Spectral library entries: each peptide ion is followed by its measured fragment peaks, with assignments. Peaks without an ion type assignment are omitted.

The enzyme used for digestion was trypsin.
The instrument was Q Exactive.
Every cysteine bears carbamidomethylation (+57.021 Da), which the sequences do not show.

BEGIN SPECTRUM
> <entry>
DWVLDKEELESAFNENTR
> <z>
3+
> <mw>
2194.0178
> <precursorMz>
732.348
Peak m/z & Relative intensity & Ion \\
302.114 & 1.00 & b2 \\
274.119 & 0.72 & a2 \\
780.364 & 0.58 & y6 \\
938.432 & 0.42 & y8 \\
633.295 & 0.40 & y5 \\
175.119 & 0.37 & y1 \\
159.092 & 0.27 & immonium W \\
851.400 & 0.25 & y7 \\
284.103 & 0.23 & b2-18 \\
401.182 & 0.20 & b3 \\
1015.472 & 0.17 & b8 \\
519.253 & 0.10 & y4 \\
1067.477 & 0.10 & y9 \\
390.210 & 0.07 & y3 \\
616.268 & 0.07 & y5-17 \\
1438.646 & 0.06 & y12 \\
456.282 & 0.06 & int. VLDK \\
276.168 & 0.05 & y2 \\
158.092 & 0.05 & y1-17 \\
END SPECTRUM
Chance of being right: 99%